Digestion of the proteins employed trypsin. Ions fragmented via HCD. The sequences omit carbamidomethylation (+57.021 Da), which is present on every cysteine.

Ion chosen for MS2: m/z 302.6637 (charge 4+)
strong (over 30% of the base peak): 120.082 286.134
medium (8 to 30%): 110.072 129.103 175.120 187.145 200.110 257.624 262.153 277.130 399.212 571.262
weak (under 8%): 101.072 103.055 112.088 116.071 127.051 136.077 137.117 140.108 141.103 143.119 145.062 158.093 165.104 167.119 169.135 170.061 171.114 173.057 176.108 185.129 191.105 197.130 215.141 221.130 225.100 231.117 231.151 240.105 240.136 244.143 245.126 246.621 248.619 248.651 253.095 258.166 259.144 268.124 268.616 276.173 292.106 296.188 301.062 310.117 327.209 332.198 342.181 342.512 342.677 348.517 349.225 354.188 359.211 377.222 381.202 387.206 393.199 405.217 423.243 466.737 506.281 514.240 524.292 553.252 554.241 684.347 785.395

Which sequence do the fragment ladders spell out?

The precursor has m/z 302.6637 and charge 4+, which gives a neutral mass of 1206.626 Da.

y ions: C-terminus first, starting mass water plus a proton (19.018):
y1 175.120: +156.102 = R
y2 262.153: +87.033 = S
y3 399.212: +137.059 = H
y4 514.240: +115.028 = D
y5 571.262: +57.022 = G
y6 684.347: +113.085 = L/I
y7 785.395: +101.048 = T
Interval from the last y ion to the full peptide (MH+): 422.24 = unidentified residues

b series, N-terminal residue first, counted from a proton (1.007):
b2 276.173: +275.166 = possibly F + K (order not shown)
b3 423.243: +147.070 = F
b4 524.292: +101.049 = T

Result: {275.166}FTLGDHSR, incomplete where a mass is shown. Leu and Ile weigh the same, so both are written L.

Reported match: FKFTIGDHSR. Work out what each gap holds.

275.166 = FK (calculated 275.163)
Its calculated mass is 1206.615 Da, and the precursor gives 1206.626.

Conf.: 0.99
Peak identities: 110.072 immonium H, 112.088 immonium R-NH3, 120.082 immonium F, 143.119 internal-IG-CO, 145.062 internal-GD-CO, 158.093 y(1)-NH3, 171.114 internal-IG, 173.057 internal-GD, 175.120 y(1), 187.145 internal-TI-CO, 191.105 y(3)-H2O^2, 197.130 internal-TI-H2O, 200.110 y(3)^2, 215.141 internal-TI, 225.100 internal-HS, 244.143 y(2)-H2O, 245.126 y(2)-NH3, 248.619 y(4)-H2O^2, 253.095 internal-DH, 257.624 y(4)^2, 259.144 b(2)-NH3, 262.153 y(2), 276.173 b(2), 277.130 y(5)-H2O^2, 286.134 y(5)^2, 310.117 internal-GDH, 342.677 y(6)^2, 354.188 y(9)^3, 359.211 internal-KFT-H2O, 377.222 internal-KFT, 381.202 y(3)-H2O, 393.199 y(7)^2, 399.212 y(3), 405.217 b(7)^2, 423.243 b(3), 466.737 y(8)^2, 506.281 b(4)-H2O, 514.240 y(4), 524.292 b(4), 553.252 y(5)-H2O, 554.241 y(5)-NH3, 571.262 y(5), 684.347 y(6), 785.395 y(7)